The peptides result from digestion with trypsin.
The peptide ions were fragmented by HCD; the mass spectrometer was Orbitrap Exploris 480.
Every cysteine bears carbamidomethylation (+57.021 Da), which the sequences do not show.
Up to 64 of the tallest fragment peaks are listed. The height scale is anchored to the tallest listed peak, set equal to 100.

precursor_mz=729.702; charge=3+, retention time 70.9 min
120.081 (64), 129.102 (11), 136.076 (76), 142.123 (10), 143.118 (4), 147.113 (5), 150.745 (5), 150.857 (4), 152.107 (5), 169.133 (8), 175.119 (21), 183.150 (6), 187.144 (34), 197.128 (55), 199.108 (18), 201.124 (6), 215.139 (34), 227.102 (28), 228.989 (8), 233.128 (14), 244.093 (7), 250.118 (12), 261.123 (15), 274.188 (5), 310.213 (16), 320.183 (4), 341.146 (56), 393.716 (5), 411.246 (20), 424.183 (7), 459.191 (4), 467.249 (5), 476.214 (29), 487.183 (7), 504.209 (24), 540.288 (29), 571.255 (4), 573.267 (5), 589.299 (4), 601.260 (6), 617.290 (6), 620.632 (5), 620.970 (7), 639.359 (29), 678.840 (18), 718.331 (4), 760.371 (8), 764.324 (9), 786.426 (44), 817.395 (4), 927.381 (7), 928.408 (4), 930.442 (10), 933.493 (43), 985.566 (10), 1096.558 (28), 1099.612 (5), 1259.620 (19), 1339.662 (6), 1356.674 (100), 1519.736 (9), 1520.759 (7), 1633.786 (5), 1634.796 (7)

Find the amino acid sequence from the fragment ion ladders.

The precursor at m/z 729.702 with charge 3+ has a neutral mass of 2186.084 Da.

y ions in order from the C-terminus, measured from water plus a proton (19.018):
y1 175.119: +156.101 = R
y2 274.188: +99.069 = V
y3 411.246: +137.058 = H
y4 540.288: +129.042 = E
y5 639.359: +99.071 = V
y6 786.426: +147.067 = F
y7 933.493: +147.067 = F
y8 1096.558: +163.065 = Y
y9 1259.620: +163.062 = Y
y10 1356.674: +97.054 = P
y11 1519.736: +163.062 = Y
y12 1633.786: +114.050 = N
Final y -> MH+: 553.31 = a gap that this step does not resolve

Partial sequence: [gap 553.31]NYPYYFFVEHVR.

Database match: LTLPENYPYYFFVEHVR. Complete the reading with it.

553.31 = LTLPE (calculated 553.311)
Whole peptide: calculated 2186.084 Da, measured 2186.084.

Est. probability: 0.99
Peak assignments: 175.12 y1, 274.19 y2, 411.25 y3, 540.29 y4, 639.36 y5, 320.18 y5^2, 786.43 y6, 393.72 y6^2, 933.49 y7, 467.25 y7^2, 1096.56 y8, 1259.62 y9, 1356.67 y10, 678.84 y10^2, 1519.74 y11, 760.37 y11^2, 1633.79 y12, 817.40 y12^2, 930.44 y14^2, 620.63 y14^3, 215.14 b2, 197.13 b2-18, 310.21 b3-18, 187.14 a2, 199.11 internal PE-28, 227.10 internal PE, 233.13 internal YP-28, 244.09 internal EN, 261.12 internal YP, 341.15 internal PEN, 424.18 internal YPY, 504.21 internal PENY, 571.26 internal PYYF, 601.26 internal PENYP, 764.32 internal PENYPY, 120.08 imm F, 136.08 imm Y, 620.97 y14^3 13C, 1634.80 y12 13C